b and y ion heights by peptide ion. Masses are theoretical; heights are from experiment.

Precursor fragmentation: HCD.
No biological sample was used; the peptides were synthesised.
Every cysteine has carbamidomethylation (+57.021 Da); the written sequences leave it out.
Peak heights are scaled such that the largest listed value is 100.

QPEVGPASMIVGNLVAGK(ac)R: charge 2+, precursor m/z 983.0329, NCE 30
[856.500, 100] y8
[955.568, 93] y9
[1068.652, 49] y10
[1511.836, 47] y15
[1454.815, 41] y14
[473.283, 39] y4
[1286.725, 38] y12
[1199.693, 33] y11
[402.246, 30] y3
[175.119, 26] y1
[355.161, 25] b3
[572.352, 25] y5
[226.119, 18] b2
[799.478, 15] y7
[454.230, 8] b4
[685.436, 8] y6
[1610.905, 8] y16
[756.422, 7] y15++
[1739.947, 6] y17

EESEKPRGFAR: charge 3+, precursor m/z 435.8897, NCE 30
[524.288, 100] y9++
[352.204, 48] y6++
[416.251, 41] y7++
[480.772, 20] y8++
[588.810, 20] y10++
[175.119, 6] y1
[450.246, 4] y4
[246.156, 3] y2
[393.224, 3] y3
[259.092, 2] b2
[303.677, 2] y5++
[566.275, 2] b10++

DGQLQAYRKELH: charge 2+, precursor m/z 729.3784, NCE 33
[156.077, 100] y1
[301.114, 14] b3
[671.865, 13] y11++
[269.161, 12] y2
[916.500, 8] y7
[1044.558, 6] y8
[1302.680, 6] b11
[579.325, 5] y9++
[1189.596, 5] b10
[595.302, 4] b10++
[643.354, 4] y10++
[414.198, 3] b4
[651.844, 3] b11++
[845.463, 3] y6
[1060.553, 3] b9
[1157.643, 3] y9
[173.056, 2] b2
[522.783, 2] y8++
[526.298, 2] y4

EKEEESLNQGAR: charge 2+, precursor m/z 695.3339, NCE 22
[1132.523, 100] y10
[745.395, 86] y7
[874.438, 57] y8
[387.187, 43] b3
[545.279, 43] y5
[630.813, 43] y11++
[645.273, 43] b5
[1003.480, 43] y9
[175.119, 29] y1
[258.145, 29] b2
[303.178, 29] y3
[431.236, 29] y4
[516.230, 29] b4
[658.363, 29] y6

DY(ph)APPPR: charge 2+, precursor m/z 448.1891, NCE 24
[466.277, 100] y4
[359.064, 69] b2
[430.101, 45] b3
[537.314, 42] y5
[369.224, 28] y3
[233.642, 14] y4++
[272.172, 6] y2
[175.119, 2] y1
[527.154, 2] b4
[269.161, 1] y5++

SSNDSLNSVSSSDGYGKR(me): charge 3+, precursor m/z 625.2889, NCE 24
[850.398, 100] y16++
[735.863, 78] y14++
[793.376, 68] y15++
[635.805, 55] y12++
[692.347, 51] y13++
[175.071, 25] b2
[578.783, 21] y11++
[485.733, 17] y9++
[404.141, 14] b4
[970.459, 14] y9
[535.267, 13] y10++
[893.914, 7] y17++
[594.336, 6] y5
[883.427, 6] y8
[297.672, 5] y5++
[442.217, 5] y8++
[491.173, 3] b5
[189.135, 2] y1
[289.114, 2] b3
[709.363, 2] y6